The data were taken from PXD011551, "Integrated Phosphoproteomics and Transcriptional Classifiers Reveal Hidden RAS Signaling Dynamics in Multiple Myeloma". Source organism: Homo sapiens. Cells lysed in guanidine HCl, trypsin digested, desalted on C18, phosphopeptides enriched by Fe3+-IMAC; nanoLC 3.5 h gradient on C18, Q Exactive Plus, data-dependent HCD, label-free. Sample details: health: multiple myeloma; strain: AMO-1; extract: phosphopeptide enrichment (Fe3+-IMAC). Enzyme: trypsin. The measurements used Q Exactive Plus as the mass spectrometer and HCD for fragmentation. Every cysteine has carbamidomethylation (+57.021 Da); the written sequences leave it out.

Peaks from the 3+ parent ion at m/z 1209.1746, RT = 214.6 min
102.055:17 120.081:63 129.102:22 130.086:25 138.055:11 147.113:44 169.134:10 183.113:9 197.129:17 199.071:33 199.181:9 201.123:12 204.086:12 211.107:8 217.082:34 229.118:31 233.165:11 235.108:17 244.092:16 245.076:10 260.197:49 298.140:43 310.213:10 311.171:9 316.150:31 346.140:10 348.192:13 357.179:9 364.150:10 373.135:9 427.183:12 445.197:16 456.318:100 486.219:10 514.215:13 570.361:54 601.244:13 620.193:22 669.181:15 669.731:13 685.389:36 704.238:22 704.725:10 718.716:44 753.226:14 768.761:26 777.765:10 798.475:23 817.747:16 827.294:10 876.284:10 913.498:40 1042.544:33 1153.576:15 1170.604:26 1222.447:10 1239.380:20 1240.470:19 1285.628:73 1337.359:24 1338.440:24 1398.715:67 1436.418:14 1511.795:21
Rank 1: TGGGGGAS[Phospho]GS[Phospho]DEDEVSEVESFILDQEDLDNPVLK - 55% / T[Phospho]GGGGGAS[Phospho]GSDEDEVSEVESFILDQEDLDNPVLK - 20% / T[Phospho]GGGGGASGS[Phospho]DEDEVSEVESFILDQEDLDNPVLK - 10%
Taxon: Homo sapiens | Observed mass: 3624.502 Da
Ion assignments (first sequence): 102.055 -> immonium E | 120.081 -> immonium F | 129.102 -> y1-H2O | 130.086 -> y1-NH3 | 147.113 -> y1 | 169.134 -> int(PV-CO) | 197.129 -> int(PV) | 199.071 -> int(SE-H2O) | 201.123 -> int(EV-CO) | 211.107 -> int(EV-H2O) | 217.082 -> int(SE) | 229.118 -> int(EV) | 235.108 -> int(SF) | 244.092 -> int(DQ) | 245.076 -> int(DE) | 260.197 -> y2 | 298.140 -> int(EVS-H2O) | 310.213 -> int(PVL) | 311.171 -> int(NPV) | 316.150 -> int(EVS) | 346.140 -> int(ESF-H2O) | 348.192 -> int(SFI) | 357.179 -> int(LDQ) | 364.150 -> int(ESF) | 373.135 -> int(DQE) | 456.318 -> y4 | 486.219 -> int(LDQE) | 570.361 -> y5 | 685.389 -> y6 | 798.475 -> y7 | 913.498 -> y8 | 1042.544 -> y9 | 1153.576 -> y10-NH3 | 1170.604 -> y10 | 1239.380 -> b14-H3PO4 | 1285.628 -> y11 | 1337.359 -> b14 | 1338.440 -> b15-H3PO4 | 1398.715 -> y12 | 1436.418 -> b15 | 1511.795 -> y13